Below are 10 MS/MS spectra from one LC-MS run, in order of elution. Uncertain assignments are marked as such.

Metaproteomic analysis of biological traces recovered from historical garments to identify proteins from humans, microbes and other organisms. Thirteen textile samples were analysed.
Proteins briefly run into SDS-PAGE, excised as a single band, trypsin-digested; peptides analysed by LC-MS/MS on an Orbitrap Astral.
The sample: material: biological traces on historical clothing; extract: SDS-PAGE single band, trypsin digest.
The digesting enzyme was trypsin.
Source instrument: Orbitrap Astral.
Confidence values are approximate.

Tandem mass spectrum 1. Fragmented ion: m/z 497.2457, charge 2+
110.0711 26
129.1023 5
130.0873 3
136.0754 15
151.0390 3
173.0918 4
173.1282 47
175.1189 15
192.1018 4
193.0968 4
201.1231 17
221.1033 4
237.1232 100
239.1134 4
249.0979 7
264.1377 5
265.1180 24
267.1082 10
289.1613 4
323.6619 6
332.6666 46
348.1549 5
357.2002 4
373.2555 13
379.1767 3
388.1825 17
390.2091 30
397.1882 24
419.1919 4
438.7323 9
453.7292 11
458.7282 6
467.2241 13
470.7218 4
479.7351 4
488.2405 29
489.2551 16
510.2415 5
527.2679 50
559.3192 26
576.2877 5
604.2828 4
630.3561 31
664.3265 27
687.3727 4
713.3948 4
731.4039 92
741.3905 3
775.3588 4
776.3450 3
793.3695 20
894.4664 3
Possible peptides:
1) SLEHHTNR (prob. 99%)
Calculated monoisotopic mass: 992.4788 Da
Mass error: -2.0 ppm
Intensity explained: 52%
Bond coverage: 7 of 7
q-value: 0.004
Cleavage: one end was not made by the enzyme
Residues the ladder does not order: none
Assigned peaks:
- 110.0711: immonium H
- 173.1282: a2+
- 175.1189: y1+
- 201.1231: b2+
- 221.1033: int(HT-H2O)
- 239.1134: int(HT)
- 249.0979: int(EH-H2O)
- 264.1377: y4++
- 267.1082: int(EH)
- 289.1613: y2+
- 323.6619: y5-H2O++
- 332.6666: y5++
- 388.1825: y6-H2O++
- 390.2091: y3+
- 397.1882: y6++
- 453.7292: y7++
- 467.2241: b4+
- 488.2405: parent-H2O++
- 510.2415: y4-NH3+
- 527.2679: y4+
- 576.2877: a5+
- 604.2828: b5+
- 664.3265: y5+
- 775.3588: y6-H2O+
- 776.3450: y6-NH3+
- 793.3695: y6+

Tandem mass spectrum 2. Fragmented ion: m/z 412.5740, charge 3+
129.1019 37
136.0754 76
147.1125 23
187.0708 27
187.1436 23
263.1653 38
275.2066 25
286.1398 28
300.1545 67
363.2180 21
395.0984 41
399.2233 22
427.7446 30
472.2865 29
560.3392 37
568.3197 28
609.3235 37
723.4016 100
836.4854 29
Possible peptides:
1) VGELIYGEVKK with an M+1 precursor (prob. 99%)
Calculated monoisotopic mass: 1233.6969 Da
Intensity explained: 69%
Bond coverage: 7 of 10
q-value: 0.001
Residues the ladder does not order: G2-E3, G7-V9
Assigned peaks:
- 129.1019: a2+
- 136.0754: immonium Y
- 147.1125: y1+
- 187.0708: int(GE)
- 275.2066: y2+
- 286.1398: b3+
- 300.1545: int(GEL)
- 399.2233: b4+
- 560.3392: y5+
- 568.3197: y10++
- 723.4016: y6+
- 836.4854: y7+

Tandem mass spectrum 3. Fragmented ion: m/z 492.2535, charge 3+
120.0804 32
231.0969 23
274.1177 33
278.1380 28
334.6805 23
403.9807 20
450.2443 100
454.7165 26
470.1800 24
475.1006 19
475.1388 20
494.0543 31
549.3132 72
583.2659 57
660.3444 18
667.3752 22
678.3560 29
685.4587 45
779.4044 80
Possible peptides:
1) AM(ox)HNLLTEVFQR (prob. 85%)
2) SMHNLLTEVFQR (prob. 5%)
The fragments do not clearly separate these candidates.
Calculated monoisotopic mass: 1473.7398 Da
Mass error: -0.8 ppm
Intensity explained: 66%
Bond coverage: 6 of 11
Residues the ladder does not order: A1-N4, F10-R12
Assigned peaks (first sequence):
- 120.0804: immonium F
- 231.0969: int(TE)
- 450.2443: y3+
- 454.7165: b8-H2O++
- 470.1800: b4+
- 549.3132: y4+
- 583.2659: b5+
- 660.3444: y5-H2O+
- 678.3560: y5+
- 779.4044: y6+

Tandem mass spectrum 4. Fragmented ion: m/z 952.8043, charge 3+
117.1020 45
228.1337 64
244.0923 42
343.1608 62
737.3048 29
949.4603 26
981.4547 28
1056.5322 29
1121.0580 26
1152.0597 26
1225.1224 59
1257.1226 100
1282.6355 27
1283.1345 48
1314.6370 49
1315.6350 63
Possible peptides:
1) VQDPLEIVGLRDTTTTTC(cam)TGVEM(ox)FR with an M+1 precursor (prob. 45%)
2) VQDPLEIVGLRETSTTTC(cam)TGVEM(ox)FR with an M+1 precursor (prob. 15%)
The fragments do not clearly separate these candidates.
Assigned peaks (first sequence):
- 228.1337: b2+
- 244.0923: int(QD)
- 343.1608: b3+
- 949.4603: y17-CH4SO++
- 981.4547: y17++
- 1121.0580: b21-NH3++
- 1152.0597: y20++
- 1225.1224: y22-CH4SO++
- 1257.1226: y22++
- 1282.6355: y23-CH4SO++
- 1283.1345: y23-CH4SO++ M+1
- 1314.6370: y23++

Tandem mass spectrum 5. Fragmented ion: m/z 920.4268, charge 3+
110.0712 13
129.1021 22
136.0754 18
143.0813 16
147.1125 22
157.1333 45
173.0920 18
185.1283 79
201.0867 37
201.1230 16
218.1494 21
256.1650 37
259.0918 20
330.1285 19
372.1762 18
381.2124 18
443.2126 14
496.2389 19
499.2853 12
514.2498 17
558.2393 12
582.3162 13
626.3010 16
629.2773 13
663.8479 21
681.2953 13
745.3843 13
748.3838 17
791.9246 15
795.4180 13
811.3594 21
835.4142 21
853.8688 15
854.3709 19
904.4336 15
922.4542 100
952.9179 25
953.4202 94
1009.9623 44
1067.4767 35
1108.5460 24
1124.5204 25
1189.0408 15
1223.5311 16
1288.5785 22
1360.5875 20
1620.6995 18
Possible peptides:
1) LAAEELDLPTSPYHFADTYEDYAK (prob. 90%)
Calculated monoisotopic mass: 2758.2650 Da
Mass error: -2.3 ppm
Intensity explained: 38%
Bond coverage: 9 of 23
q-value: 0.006
Residues the ladder does not order: L1-A2, L6-L8, P9-T10, S11-E20
Assigned peaks:
- 110.0712: immonium H
- 129.1021: y1-H2O+
- 136.0754: immonium Y
- 147.1125: y1+
- 157.1333: a2+
- 185.1283: b2+
- 201.1230: y2-NH3+
- 218.1494: y2+
- 256.1650: b3+
- 330.1285: int(AEE)
- 372.1762: int(EEL)
- 381.2124: y3+
- 443.2126: int(AEEL)
- 496.2389: y4+
- 514.2498: b5+
- 853.8688: y14++
- 854.3709: y14++ M+1
- 952.9179: y16++

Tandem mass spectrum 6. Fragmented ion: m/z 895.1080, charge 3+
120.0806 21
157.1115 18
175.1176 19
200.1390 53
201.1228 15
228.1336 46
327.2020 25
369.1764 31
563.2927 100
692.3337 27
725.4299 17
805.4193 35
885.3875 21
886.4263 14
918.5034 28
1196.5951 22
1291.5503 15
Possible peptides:
1) NLVLERPSTSEEM(ox)DFLLEPGSRF with an M+1 precursor (prob. 90%)
Calculated monoisotopic mass: 2681.3007 Da
Intensity explained: 69%
Bond coverage: 7 of 22
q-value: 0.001
Residues the ladder does not order: N1-L2, L4-R6, P7-F15, P19-F23
Assigned peaks:
- 120.0806: immonium F
- 200.1390: a2+
- 228.1336: b2+
- 327.2020: b3+
- 563.2927: y5+
- 692.3337: y6+
- 725.4299: b6+
- 805.4193: y7+
- 918.5034: y8+

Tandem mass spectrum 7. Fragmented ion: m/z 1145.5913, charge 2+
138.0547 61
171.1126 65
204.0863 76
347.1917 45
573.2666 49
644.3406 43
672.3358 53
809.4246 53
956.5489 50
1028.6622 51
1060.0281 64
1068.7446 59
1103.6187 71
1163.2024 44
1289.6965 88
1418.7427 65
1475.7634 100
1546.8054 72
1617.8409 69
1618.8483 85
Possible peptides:
1) AVLDSWAAGEWFTARPAIAEK with an M+1 precursor (prob. 90%)
Calculated monoisotopic mass: 2288.1590 Da
Intensity explained: 73%
Bond coverage: 9 of 20
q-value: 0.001
Residues the ladder does not order: A1-V2, L3-W6, T13-I18, A19-K21
Assigned peaks:
- 171.1126: b2+
- 347.1917: y3+
- 644.3406: a6+
- 672.3358: b6+
- 809.4246: y15++
- 956.5489: y9+
- 1060.0281: y19++
- 1103.6187: y10+
- 1289.6965: y11+
- 1418.7427: y12+
- 1475.7634: y13+
- 1546.8054: y14+
- 1617.8409: y15+
- 1618.8483: y15+ M+1

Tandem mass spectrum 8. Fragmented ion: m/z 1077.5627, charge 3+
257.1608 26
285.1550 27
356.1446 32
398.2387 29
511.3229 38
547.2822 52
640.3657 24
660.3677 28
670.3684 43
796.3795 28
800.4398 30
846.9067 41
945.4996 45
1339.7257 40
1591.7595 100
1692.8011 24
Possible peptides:
1) GGAVLLEPVM(ox)KVEVVTPEEYQGDILGDLSR with an M+1 precursor (prob. 90%)
Calculated monoisotopic mass: 3228.6588 Da
Intensity explained: 95%
Bond coverage: 10 of 29
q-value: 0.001
Residues the ladder does not order: G1-V4, P8-E13, P17-Q21, G22-I24, G26-R30
Assigned peaks:
- 257.1608: a4+
- 285.1550: b4+
- 356.1446: int(PEE)
- 398.2387: b5+
- 511.3229: b6+
- 547.2822: y5+
- 640.3657: b7+
- 660.3677: y6+
- 670.3684: b13++
- 796.3795: y14++
- 846.9067: y15++
- 945.4996: y9+
- 1339.7257: b13+
- 1591.7595: y14+
- 1692.8011: y15+

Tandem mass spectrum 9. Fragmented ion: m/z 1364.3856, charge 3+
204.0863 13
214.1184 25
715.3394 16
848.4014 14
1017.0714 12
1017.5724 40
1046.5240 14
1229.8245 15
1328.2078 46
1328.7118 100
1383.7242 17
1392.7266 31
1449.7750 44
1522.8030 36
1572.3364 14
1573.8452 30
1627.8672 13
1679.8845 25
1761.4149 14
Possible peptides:
1) VNINQYSQVFIEPSQFYPKPQPTPVISAQTLGEITR with an M+1 precursor (prob. 60%)
Assigned peaks:
- 214.1184: b2+
- 715.3394: b6-NH3+
- 1017.0714: y19++
- 1017.5724: y19++ M+1
- 1046.5240: b9+
- 1328.2078: y24++
- 1328.7118: y24++ M+1
- 1383.7242: y25-H2O++
- 1392.7266: y25++
- 1522.8030: y27++
- 1572.3364: y28++
- 1627.8672: y29-NH3++
- 1679.8845: y30++
- 1761.4149: y31++

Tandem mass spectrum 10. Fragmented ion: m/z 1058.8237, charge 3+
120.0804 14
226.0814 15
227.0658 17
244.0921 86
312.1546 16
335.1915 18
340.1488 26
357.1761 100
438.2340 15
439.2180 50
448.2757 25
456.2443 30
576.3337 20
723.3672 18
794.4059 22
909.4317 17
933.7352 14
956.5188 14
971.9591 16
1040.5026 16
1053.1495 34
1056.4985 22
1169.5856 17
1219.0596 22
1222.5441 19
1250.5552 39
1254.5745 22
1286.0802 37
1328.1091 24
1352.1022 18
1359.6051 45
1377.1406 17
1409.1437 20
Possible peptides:
1) QDIVFAGGGEEEHWSQSFLFDAM(ox)GALSTK with an M+1 precursor (prob. 90%)
Calculated monoisotopic mass: 3172.4448 Da
Intensity explained: 76%
Bond coverage: 13 of 28
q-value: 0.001
Residues the ladder does not order: Q1-D2, G7-F18, G24-A25, S27-K29
Assigned peaks:
- 120.0804: immonium F
- 226.0814: b2-H2O+
- 227.0658: b2-NH3+
- 244.0921: b2+
- 335.1915: y3+
- 340.1488: b3-NH3+
- 357.1761: b3+
- 438.2340: b4-H2O+
- 439.2180: b4-NH3+
- 448.2757: y4+
- 456.2443: b4+
- 576.3337: y6+
- 723.3672: y7+
- 794.4059: y8+
- 909.4317: y9+
- 1056.4985: y10+
- 1169.5856: y11+
- 1250.5552: y23++
- 1286.0802: y24++
- 1359.6051: y25++
- 1377.1406: y26-CH4SO++
- 1409.1437: y26++